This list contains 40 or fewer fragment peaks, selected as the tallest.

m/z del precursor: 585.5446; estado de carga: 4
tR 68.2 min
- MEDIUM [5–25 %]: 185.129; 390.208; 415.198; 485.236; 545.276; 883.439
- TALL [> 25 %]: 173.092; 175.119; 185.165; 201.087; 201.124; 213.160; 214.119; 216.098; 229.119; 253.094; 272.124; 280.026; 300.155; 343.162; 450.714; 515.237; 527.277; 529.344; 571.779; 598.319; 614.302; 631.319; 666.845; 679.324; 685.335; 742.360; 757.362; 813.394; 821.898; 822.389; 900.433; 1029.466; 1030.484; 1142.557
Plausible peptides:
* AEAAALAVEGVSQIESAGASHSQR (prob. 99%)
Calculated mass: 2338.1513 Da; Precursor mass error: -0.9 ppm; Bond coverage: 18 of 23; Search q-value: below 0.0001; Species: Paracoccus denitrificans; Observed mass: 2338.149 Da
Interpreted peaks:
* 175.119 = y1
* 390.208 = y3
* 614.302 = y5
* 685.335 = y6
* 229.119 = y6 3+
* 742.360 = y7
* 813.394 = y8
* 900.433 = y9
* 450.714 = y9 2+
* 1029.466 = y10
* 515.237 = y10 2+
* 1142.557 = y11
* 571.779 = y11 2+
* 679.324 = y13 2+
* 757.362 = y15 2+
* 821.898 = y16 2+
* 201.087 = b2
* 272.124 = b3
* 343.162 = b4
* 527.277 = b6
* 598.319 = b7
* 883.439 = b10
* 173.092 = a2
* 185.129 = internal AL
* 214.119 = internal AAA
* 216.098 = internal SQ
* 300.155 = internal AVE

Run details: Biological source: Paracoccus denitrificans SD1. Conditions of this sample: material: cells. The proteins underwent trypsin digestion. The peptide ions were fragmented by HCD; the mass spectrometer was Orbitrap Exploris 480.